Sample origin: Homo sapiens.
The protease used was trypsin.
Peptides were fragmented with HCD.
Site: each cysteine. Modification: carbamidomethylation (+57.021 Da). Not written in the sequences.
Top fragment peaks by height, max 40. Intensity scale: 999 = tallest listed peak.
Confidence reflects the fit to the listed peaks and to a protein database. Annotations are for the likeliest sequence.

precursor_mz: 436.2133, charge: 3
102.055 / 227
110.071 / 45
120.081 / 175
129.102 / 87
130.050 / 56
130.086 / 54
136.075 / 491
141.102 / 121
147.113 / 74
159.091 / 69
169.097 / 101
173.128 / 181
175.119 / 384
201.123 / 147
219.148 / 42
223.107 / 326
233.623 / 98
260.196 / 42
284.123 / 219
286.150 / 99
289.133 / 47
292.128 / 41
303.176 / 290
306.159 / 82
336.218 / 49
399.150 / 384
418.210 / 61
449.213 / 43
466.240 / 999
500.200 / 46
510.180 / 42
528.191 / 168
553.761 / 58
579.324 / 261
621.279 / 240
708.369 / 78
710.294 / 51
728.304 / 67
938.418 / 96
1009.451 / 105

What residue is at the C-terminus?
Arginine, written R.

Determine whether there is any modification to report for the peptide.
No, none.

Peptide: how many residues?
11 amino acid residues.

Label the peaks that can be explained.
466.24 (y3) | 136.08 (imm(Y)) | 399.15 (int(PADD)) | 175.12 (y1) | 303.18 (y2) | 579.32 (y4) | 102.06 (imm(E)) | 284.12 (int(PAD)) | 173.13 (a2) | 528.19 (int(PADDE)) | 201.12 (b2) | 141.10 (int(PA-28)) | 1009.45 (y8) | 169.10 (int(PA)) | 286.15 (y2-17) | 233.62 (y3^2+) | 938.42 (y7) | 708.37 (y5) | 728.30 (b7) | 553.76 (y9^2+) | 710.29 (b7-18) | 449.21 (y3-17) | 292.13 (int(YQ))

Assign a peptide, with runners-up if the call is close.
LSPADDELYQR
Estimated confidence: high, 99%